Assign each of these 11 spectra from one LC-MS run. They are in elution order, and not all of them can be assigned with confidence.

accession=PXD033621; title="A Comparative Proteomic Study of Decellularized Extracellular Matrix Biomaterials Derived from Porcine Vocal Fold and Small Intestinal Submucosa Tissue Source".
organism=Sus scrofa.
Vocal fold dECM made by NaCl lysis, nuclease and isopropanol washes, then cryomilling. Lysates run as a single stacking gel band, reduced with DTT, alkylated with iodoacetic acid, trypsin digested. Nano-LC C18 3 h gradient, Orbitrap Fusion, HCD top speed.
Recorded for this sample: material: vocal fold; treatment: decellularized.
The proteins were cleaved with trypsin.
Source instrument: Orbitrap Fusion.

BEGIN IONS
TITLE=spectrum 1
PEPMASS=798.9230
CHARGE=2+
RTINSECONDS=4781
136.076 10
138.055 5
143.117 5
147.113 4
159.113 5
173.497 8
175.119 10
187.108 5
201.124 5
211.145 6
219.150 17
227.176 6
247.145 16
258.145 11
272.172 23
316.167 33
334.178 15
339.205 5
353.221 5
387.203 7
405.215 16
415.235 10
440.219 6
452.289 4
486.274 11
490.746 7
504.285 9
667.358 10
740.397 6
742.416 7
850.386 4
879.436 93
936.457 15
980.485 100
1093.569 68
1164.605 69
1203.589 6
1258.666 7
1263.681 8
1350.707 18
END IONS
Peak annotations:
mz,ion
175.119,y1
272.172,y2
667.358,y5
879.436,y7
440.219,y7(2+)
980.485,y8
490.746,y8(2+)
1093.569,y9
1164.605,y10
1263.681,y11
1350.707,y12
247.145,b2
334.178,b3
504.285,b5
316.167,b3-18
415.235,b4-18
486.274,b5-18
219.150,a2
159.113,int. SV-28
187.108,int. SV
258.145,int. SVA
405.215,int. FSVA
Possible sequences:
* VFSVAITPDH(+15.99)LEPR (prob. 60%)
* VFSVAITP(+15.99)DHLEPR (prob. 10%)
The site of the modification is ambiguous.

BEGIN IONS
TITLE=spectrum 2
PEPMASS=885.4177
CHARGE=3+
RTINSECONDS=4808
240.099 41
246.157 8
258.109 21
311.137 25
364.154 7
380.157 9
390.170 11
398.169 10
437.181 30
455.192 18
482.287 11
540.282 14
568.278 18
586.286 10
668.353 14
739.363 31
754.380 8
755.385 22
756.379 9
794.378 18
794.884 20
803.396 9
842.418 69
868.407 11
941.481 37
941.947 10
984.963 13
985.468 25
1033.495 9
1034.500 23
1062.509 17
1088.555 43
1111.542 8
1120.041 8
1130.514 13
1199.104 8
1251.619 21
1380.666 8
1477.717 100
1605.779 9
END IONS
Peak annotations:
mz,ion
246.157,y2
482.287,y4
668.353,y6
755.385,y7
842.418,y8
941.481,y9
1088.555,y10
1251.619,y11
1380.666,y12
1477.717,y13
739.363,y13(2+)
1605.779,y14
803.396,y14(2+)
984.963,y17(2+)
1034.500,y18(2+)
258.109,b2
586.286,b6
794.884,y14-17(2+)
240.099,b2-18
311.137,b3-18
398.169,b4-18
455.192,b5-18
568.278,b6-18
754.380,b8-18
364.154,int. SFE
390.170,int. PEY
985.468,y17(2+)+i
Possible sequences:
* EQASGIVSFEQPEYFVSSGEHVAR isolated at M+1 (prob. 60%)
* EQASGIVSFEQ(+0.98)PEYFVSSGEHVAR (prob. 15%)
The 1 Da shift has two readings: isotope or deamidation.

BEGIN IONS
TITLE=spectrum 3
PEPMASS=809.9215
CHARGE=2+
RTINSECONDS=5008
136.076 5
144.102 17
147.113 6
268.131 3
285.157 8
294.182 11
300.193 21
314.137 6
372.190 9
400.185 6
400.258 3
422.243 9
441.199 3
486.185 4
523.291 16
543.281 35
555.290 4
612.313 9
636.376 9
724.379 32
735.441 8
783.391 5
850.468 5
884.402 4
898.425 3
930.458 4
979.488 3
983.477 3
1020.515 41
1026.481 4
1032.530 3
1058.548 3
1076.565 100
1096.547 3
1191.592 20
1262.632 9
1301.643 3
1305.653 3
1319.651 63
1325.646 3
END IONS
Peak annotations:
mz,ion
147.113,y1
294.182,y2
422.243,y4
523.291,y5
636.376,y6
735.441,y7
850.468,y8
1076.565,y10
1191.592,y11
1262.632,y12
1319.651,y13
300.193,b2
543.281,b5
884.402,b8
983.477,b9
1096.547,b10
1058.548,y10-18
1301.643,y13-18
441.199,int. PEDV
Possible sequences:
* LK(+58.01)GADPEDVITGAFK (prob. 50%)

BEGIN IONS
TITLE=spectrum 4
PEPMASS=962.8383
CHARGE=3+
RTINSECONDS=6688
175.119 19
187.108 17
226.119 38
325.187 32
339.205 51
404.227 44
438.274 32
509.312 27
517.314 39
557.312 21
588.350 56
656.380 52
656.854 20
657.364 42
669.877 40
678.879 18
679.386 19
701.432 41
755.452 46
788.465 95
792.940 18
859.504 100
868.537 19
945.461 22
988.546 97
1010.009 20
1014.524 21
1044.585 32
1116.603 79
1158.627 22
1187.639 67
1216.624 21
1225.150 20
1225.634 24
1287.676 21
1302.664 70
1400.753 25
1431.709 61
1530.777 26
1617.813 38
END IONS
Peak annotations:
mz,ion
175.119,y1
404.227,y3
517.314,y4
588.350,y5
701.432,y6
788.465,y7
859.504,y8
988.546,y9
1116.603,y10
1187.639,y11
1302.664,y12
1431.709,y13
1530.777,y14
1617.813,y15
1010.009,y19(2+)
1225.150,y23(2+)
325.187,b3
438.274,b4
509.312,b5
656.380,b6
755.452,b7
868.537,b8
678.879,b13(2+)
792.940,b15(2+)
1014.524,b19(2+)
1216.624,y23-17(2+)
669.877,b13-18(2+)
187.108,int. SV
226.119,int. PQ
339.205,int. PQI
557.312,int. PQIAF
679.386,b13(2+)+i
Possible sequences:
* VPQIAFVITGGK(+58.01)SVEDAQEASLALTQR (prob. 35%)

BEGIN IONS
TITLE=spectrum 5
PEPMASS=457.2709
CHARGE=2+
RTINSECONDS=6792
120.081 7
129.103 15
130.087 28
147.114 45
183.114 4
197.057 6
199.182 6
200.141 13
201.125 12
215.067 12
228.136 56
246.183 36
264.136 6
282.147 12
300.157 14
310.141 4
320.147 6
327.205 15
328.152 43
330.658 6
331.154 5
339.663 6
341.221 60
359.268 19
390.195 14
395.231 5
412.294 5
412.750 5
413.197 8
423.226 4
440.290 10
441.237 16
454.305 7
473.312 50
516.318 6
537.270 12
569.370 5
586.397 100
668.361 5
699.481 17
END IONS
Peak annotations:
mz,ion
147.114,y1
246.183,y2
359.268,y3
473.312,y4
586.397,y5
699.481,y6
215.067,b2
328.152,b3
441.237,b4
668.361,b6
129.103,y1-18
130.087,y1-17
569.370,y5-17
197.057,b2-18
310.141,b3-18
423.226,b4-18
537.270,b5-18
300.157,a3
200.141,int. LN-28
228.136,int. LN
327.205,int. NLV
341.221,int. LLN
440.290,int. LNLV
454.305,int. LLNL
Possible sequences:
* (+27.99)-ADLLNLVK (prob. 85%)

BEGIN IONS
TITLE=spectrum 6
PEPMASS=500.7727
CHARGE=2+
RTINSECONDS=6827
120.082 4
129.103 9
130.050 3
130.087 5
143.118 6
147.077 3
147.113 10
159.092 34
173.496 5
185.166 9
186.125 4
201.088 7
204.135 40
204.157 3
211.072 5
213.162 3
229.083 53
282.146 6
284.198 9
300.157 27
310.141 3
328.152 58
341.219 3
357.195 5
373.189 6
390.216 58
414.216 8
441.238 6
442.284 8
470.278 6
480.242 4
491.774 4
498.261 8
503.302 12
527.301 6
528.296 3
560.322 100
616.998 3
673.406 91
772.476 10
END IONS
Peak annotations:
mz,ion
147.113,y1
204.135,y2
390.216,y3
503.302,y4
560.322,y5
673.406,y6
772.476,y7
229.083,b2
328.152,b3
441.238,b4
498.261,b5
129.103,y1-18
130.087,y1-17
186.125,y2-18
373.189,y3-17
211.072,b2-18
310.141,b3-18
130.050,a1
201.088,a2
300.157,a3
491.774,prec-18(2+)
185.166,int. VL-28
213.162,int. VL
284.198,int. AVL
341.219,int. AVLG
357.195,int. GLW
414.216,int. GLWG
470.278,int. LGLW
159.092,imm. W
Possible sequences:
* (+27.99)-EAVLGLWGK (prob. 90%)

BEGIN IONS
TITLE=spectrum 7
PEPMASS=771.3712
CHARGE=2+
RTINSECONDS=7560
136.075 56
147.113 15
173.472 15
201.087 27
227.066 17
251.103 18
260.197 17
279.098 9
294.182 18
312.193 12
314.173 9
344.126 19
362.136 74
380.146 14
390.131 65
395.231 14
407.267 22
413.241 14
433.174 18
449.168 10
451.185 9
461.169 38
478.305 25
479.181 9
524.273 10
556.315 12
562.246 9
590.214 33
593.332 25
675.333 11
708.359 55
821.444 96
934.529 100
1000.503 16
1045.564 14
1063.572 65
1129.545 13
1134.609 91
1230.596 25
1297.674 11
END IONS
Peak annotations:
mz,ion
147.113,y1
260.197,y2
407.267,y3
478.305,y4
593.332,y5
708.359,y6
821.444,y7
934.529,y8
1063.572,y9
1134.609,y10
1297.674,y11
479.181,b4
1045.564,y9-18
227.066,b2-18
390.131,b3-18
461.169,b4-18
590.214,b5-18
380.146,a3
451.185,a4
201.087,int. AE
251.103,int. N(+0.98)Y-28
279.098,int. N(+0.98)Y
314.173,int. AEL
449.168,int. DDAF
136.075,imm. Y
Possible sequences:
* EN(+0.98)YAELLDDAFLK (prob. 95%)

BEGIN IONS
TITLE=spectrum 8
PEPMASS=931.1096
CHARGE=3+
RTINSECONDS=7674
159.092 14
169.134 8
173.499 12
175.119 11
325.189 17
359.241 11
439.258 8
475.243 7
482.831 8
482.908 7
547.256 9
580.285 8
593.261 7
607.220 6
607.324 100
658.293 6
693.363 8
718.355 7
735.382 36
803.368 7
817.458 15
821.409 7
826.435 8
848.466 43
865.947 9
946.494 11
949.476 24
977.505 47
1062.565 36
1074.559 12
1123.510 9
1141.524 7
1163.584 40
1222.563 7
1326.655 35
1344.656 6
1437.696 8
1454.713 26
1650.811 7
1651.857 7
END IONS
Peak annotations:
mz,ion
175.119,y1
607.324,y5
735.382,y6
848.466,y7
977.505,y8
1163.584,y9
1326.655,y10
1454.713,y11
593.261,b6
1141.524,b11
718.355,y6-17
1437.696,y11-17
1123.510,b11-18
325.189,int. PVQ
159.092,imm. W
Possible sequences:
* AS(+27.99)YSGVSLFSNPVQYWEIQPSTFR (prob. 10%)
* ASYS(+27.99)GVSLFSNPVQYWEIQPSTFR (prob. 10%)
* (+27.99)-ASYSGVSLFSNPVQYWEIQPSTFR (prob. 5%)
The site of the modification is ambiguous.

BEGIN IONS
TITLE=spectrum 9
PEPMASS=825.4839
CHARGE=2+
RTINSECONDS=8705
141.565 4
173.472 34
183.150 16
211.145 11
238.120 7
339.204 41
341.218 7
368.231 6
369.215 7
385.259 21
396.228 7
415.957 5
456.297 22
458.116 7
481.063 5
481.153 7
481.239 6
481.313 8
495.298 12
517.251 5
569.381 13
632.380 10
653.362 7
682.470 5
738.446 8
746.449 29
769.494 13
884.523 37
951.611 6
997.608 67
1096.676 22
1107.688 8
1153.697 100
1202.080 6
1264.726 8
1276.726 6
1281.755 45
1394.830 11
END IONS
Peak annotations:
mz,ion
385.259,y3
456.297,y4
569.381,y5
682.470,y6
769.494,y7
884.523,y8
997.608,y9
1096.676,y10
1153.697,y11
1281.755,y12
1394.830,y13
746.449,y14(2+)
369.215,b4
653.362,b7
368.231,y3-17
1264.726,y12-17
632.380,y12-18(2+)
238.120,b3-18
341.218,a4
183.150,int. PL-28
211.145,int. PL
339.204,int. PLQ
396.228,int. PLQG
495.298,int. PLQGV
Possible sequences:
* ASPLQGVLS(+27.99)SLLAPLR (prob. 90%)

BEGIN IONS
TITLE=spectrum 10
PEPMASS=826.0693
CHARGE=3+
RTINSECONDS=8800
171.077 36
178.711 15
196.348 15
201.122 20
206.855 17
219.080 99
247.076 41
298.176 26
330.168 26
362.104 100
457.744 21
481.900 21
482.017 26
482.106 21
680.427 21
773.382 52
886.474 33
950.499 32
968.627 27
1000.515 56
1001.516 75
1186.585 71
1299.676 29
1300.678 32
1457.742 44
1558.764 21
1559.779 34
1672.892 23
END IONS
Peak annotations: none made
Possible sequences: no reliable match

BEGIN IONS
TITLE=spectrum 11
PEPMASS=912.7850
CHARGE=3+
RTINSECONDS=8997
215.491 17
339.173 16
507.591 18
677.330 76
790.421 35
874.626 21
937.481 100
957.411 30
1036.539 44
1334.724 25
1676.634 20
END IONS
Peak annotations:
mz,ion
677.330,y5
339.173,y5(2+)
790.421,y6
937.481,y7
1036.539,y8
957.411,b9
Possible sequences:
* AADQAELEEIAFDPSLVFIPT(+27.99)EFR (prob. 35%)